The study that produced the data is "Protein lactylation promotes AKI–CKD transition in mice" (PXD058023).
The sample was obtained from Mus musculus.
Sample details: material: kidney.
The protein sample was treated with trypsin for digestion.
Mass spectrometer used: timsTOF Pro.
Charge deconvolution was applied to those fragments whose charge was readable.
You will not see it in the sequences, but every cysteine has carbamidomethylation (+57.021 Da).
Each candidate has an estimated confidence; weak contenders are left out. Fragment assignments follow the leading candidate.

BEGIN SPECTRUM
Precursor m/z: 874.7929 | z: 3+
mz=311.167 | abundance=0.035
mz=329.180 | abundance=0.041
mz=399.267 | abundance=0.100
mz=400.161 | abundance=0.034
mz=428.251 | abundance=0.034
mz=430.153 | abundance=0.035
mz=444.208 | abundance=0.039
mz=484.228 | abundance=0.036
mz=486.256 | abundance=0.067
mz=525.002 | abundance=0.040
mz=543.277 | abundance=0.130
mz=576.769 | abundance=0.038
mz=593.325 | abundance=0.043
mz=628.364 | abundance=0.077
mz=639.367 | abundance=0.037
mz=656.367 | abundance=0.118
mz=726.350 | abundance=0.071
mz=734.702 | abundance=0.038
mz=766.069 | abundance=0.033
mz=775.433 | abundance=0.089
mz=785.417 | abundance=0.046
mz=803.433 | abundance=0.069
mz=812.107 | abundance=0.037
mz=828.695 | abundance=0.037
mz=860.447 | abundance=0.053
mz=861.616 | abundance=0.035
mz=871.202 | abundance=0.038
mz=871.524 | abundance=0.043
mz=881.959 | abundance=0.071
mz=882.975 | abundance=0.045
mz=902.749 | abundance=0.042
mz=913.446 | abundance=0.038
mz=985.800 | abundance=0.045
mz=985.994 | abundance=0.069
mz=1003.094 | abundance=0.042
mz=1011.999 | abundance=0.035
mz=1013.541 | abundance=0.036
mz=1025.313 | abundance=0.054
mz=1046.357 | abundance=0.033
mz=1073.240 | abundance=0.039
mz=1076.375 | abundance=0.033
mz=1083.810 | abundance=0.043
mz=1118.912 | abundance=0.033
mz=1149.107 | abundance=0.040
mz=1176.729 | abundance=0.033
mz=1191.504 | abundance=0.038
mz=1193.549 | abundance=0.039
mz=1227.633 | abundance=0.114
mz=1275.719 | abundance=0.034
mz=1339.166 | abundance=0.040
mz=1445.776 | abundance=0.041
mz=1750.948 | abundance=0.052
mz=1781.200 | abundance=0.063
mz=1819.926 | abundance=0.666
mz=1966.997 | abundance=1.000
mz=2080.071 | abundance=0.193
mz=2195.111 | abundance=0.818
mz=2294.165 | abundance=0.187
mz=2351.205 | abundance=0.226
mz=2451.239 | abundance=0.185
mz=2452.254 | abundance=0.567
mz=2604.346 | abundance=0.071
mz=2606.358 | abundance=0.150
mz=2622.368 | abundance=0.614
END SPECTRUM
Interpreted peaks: 1967.00 (y17), 2195.11 (y19), 1819.93 (y16), 2452.25 (y22), 2351.21 (y21), 2080.07 (y18), 2294.17 (y20), 543.28 (b6), 656.37 (b7), 775.43 (a8), 628.36 (a7), 726.35 (y6), 881.96 (y15++), 803.43 (b8), 860.45 (b9), 785.42 (b8-H2O), 329.18 (b4), 1445.78 (y12), 484.23 (y4), 311.17 (b4-H2O), 428.25 (b5)
Likeliest peptide: GITGVDLFGTTDAVVK[hydroxyisobutyryl]HVLEGHDR 30%; none of these 70%